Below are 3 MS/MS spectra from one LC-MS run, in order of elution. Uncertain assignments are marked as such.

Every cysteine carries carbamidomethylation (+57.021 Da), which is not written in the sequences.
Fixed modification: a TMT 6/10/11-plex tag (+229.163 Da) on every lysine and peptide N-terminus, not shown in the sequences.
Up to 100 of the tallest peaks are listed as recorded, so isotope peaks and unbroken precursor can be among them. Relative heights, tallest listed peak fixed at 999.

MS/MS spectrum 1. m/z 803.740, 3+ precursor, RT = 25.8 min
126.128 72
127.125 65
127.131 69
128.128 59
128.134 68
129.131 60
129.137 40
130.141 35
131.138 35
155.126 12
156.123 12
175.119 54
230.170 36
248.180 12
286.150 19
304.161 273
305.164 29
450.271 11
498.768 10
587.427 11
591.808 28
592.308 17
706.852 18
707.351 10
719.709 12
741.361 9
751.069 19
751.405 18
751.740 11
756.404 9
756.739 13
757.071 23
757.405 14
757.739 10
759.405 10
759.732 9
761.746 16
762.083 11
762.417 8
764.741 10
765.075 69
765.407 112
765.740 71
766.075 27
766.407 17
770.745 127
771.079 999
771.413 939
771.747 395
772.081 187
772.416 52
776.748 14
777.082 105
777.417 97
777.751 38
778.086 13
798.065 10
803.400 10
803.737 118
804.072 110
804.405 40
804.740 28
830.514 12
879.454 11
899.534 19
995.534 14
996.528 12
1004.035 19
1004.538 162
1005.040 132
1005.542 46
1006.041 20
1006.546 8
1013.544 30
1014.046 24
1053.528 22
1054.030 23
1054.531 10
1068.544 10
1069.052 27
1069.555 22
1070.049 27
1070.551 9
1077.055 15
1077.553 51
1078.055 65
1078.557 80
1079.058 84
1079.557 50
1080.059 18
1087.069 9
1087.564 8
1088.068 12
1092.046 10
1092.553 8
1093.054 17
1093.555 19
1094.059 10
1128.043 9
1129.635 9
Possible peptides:
1. KNES[Phospho]TEWGKYDER (99%)
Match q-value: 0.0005 | Protein's organism: Danio rerio | Observed mass: 2408.198 Da
Fragment annotation: 126.128 reporter | 127.125 reporter | 127.131 reporter | 128.128 reporter | 128.134 reporter | 129.131 reporter | 129.137 reporter | 130.141 reporter | 131.138 reporter | 175.119 y1 | 230.170 whole tag | 286.150 y2-H2O | 304.161 y2 | 305.164 y2 iso1 | 450.271 b4-H3PO4++ | 498.768 y6++ | 587.427 b1 | 591.808 y7++ | 592.308 y7++ iso1 | 706.852 y9++ | 707.351 y9++ iso1 | 741.361 y10-H3PO4++ | 771.079 precursor-H3PO4+++ | 771.413 precursor-H3PO4+++ iso1 | 771.747 precursor-H3PO4+++ iso2 | 772.081 precursor-H3PO4+++ iso3 | 803.737 precursor+++ | 804.072 precursor+++ iso1 | 804.405 precursor+++ iso2 | 804.740 precursor+++ iso3 | 830.514 b3 | 899.534 b4-H3PO4 | 1004.538 b11-H3PO4++ | 1005.040 b11-H3PO4++ iso1 | 1005.542 b11-H3PO4++ iso2 | 1006.041 b11-H3PO4++ iso3 | 1053.528 b11++ | 1054.030 b11++ iso1 | 1054.531 b11++ iso2 | 1069.052 b12-H3PO4++ | 1069.555 b12-H3PO4++ iso1 | 1070.049 b12-H3PO4++ iso2 | 1070.551 b12-H3PO4++ iso3

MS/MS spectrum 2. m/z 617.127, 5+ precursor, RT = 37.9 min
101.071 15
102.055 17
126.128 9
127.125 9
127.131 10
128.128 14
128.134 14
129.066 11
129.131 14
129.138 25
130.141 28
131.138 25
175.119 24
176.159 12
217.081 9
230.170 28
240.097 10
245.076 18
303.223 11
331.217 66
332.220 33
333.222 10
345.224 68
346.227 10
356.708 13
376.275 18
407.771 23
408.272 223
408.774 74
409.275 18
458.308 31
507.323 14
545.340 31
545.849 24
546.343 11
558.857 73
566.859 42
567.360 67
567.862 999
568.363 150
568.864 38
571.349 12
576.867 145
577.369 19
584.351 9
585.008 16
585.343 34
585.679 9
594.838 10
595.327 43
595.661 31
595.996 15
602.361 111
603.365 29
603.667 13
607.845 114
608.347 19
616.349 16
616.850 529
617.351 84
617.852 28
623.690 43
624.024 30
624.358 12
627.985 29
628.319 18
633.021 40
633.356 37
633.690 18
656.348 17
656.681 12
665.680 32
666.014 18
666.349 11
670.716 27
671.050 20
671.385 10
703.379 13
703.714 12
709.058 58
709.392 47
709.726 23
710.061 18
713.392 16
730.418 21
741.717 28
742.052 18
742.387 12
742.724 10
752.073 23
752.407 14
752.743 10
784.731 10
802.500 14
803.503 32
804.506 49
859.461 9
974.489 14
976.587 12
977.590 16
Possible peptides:
1. KLDPTQSSS[Phospho]RENLLDEQGSIGLR (35%)
2. KLDPTQS[Phospho]SSRENLLDEQGSIGLR (30%)
3. KLDPTQSS[Phospho]SRENLLDEQGSIGLR (30%)
Protein's organism: Danio rerio | Observed mass: 3080.599 Da
Fragment annotation (best match): 101.071 imm. Q | 102.055 imm. E | 126.128 reporter | 127.125 reporter | 127.131 reporter | 128.128 reporter | 128.134 reporter | 129.131 reporter | 129.138 reporter | 130.141 reporter | 131.138 reporter | 175.119 y1 | 230.170 whole tag | 345.224 y3 | 346.227 y3 iso1 | 356.708 y7-H2O++ | 408.272 b3++ | 408.774 b3++ iso1 | 409.275 b3++ iso2 | 458.308 y4 | 507.323 b5++ | 545.340 y5 | 546.343 y5 iso1 | 571.349 b6++ | 584.351 y6-H2O | 602.361 y6 | 603.365 y6 iso1 | 627.985 b12+++ | 628.319 b12+++ iso1 | 665.680 b13+++ | 666.014 b13+++ iso1 | 666.349 b13+++ iso2 | 703.379 b14+++ | 703.714 b14+++ iso1 | 713.392 y7-NH3 | 730.418 y7 | 741.717 b15+++ | 742.052 b15+++ iso1 | 742.387 b15+++ iso2 | 742.724 b15+++ iso3 | 784.731 b16+++ | 859.461 y8 | 974.489 y9

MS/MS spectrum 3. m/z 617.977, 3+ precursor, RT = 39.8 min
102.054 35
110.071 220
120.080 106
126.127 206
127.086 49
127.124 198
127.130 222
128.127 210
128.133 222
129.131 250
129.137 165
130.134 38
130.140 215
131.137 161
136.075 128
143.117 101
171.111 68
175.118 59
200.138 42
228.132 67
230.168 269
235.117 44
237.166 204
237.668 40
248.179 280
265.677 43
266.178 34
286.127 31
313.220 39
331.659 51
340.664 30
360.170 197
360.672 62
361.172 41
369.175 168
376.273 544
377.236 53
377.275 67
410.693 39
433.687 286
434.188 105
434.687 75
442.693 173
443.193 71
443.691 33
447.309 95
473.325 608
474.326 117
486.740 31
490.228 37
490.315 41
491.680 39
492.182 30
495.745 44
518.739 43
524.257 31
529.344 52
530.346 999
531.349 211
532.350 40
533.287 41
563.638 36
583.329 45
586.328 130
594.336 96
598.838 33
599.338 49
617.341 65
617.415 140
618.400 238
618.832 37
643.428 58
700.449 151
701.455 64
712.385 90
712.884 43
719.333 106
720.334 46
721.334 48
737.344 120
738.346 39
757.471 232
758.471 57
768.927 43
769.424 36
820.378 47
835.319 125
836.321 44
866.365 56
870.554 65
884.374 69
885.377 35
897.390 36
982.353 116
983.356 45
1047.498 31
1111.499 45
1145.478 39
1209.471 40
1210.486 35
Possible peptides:
1. FSS[Phospho]M[Oxidation]GM[Oxidation]LGGIGPK (95%)
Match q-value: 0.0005 | Protein's organism: Danio rerio | Observed mass: 1850.909 Da
Fragment annotation: 120.080 imm. F | 126.127 reporter | 127.124 reporter | 127.130 reporter | 128.127 reporter | 128.133 reporter | 129.131 reporter | 129.137 reporter | 130.134 reporter | 130.140 reporter | 131.137 reporter | 143.117 int LG-CO | 171.111 int LG | 228.132 int LGG | 230.168 whole tag | 237.166 y2++ | 237.668 y2++ iso1 | 265.677 y3++ | 376.273 y1 | 377.236 b1 | 377.275 y1 iso1 | 473.325 y2 | 474.326 y2 iso1 | 530.346 y3 | 531.349 y3 iso1 | 532.350 y3 iso2 | 533.287 b3-H3PO4 | 643.428 y4 | 700.449 y5 | 701.455 y5 iso1 | 737.344 b5-H3PO4 | 738.346 b5-H3PO4 iso1 | 757.471 y6 | 758.471 y6 iso1 | 835.319 b5 | 836.321 b5 iso1 | 870.554 y7 | 884.374 b6-H3PO4 | 885.377 b6-H3PO4 iso1 | 982.353 b6 | 983.356 b6 iso1 | 1111.499 b9-H3PO4 | 1145.478 b9-CH4SO | 1209.471 b9

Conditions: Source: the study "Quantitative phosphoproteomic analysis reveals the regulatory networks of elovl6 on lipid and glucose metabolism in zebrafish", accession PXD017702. This one is from Danio rerio. Liver lysis in 8 M urea, trypsin digestion, TMT labelling and pooling, high-pH reverse-phase fractionation into 6 fractions, IMAC phosphopeptide enrichment; nanoLC (EASY-nLC 1000) Q Exactive Plus DDA, HCD. The peptides result from digestion with trypsin. Instrument and fragmentation method: Q Exactive Plus, HCD.